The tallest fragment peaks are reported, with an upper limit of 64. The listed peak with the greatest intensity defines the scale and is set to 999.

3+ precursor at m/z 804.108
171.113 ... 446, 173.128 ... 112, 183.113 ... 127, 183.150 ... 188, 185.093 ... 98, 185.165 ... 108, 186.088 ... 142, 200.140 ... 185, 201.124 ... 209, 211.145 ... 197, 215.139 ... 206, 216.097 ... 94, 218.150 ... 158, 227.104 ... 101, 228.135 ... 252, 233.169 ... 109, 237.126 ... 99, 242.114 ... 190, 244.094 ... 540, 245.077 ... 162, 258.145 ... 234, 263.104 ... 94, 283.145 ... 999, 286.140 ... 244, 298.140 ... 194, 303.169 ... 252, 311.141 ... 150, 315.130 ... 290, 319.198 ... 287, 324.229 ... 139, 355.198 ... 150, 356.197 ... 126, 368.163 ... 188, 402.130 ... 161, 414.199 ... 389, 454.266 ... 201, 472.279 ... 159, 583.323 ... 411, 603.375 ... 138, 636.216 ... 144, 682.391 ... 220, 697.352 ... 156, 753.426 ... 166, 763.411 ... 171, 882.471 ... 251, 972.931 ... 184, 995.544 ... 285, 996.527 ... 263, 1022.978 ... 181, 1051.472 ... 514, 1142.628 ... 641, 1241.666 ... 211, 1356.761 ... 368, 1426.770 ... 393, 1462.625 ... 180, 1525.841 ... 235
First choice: VADQVASTLVANVFLEAVHEAVK (confidence 98%)
Intensity explained: 33%
Fragment annotation: 171.113 is b2, 258.145 is a3, 286.140 is b3, 315.130 is internal ADQ, 414.199 is b4, 583.323 is y5, 682.391 is y6, 753.426 is y7, 763.411 is y14^2+, 882.471 is y8, 995.544 is y9, 1142.628 is y10, 1426.770 is y13, 1525.841 is y14

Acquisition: The digestion used trypsin. Fragmented using HCD.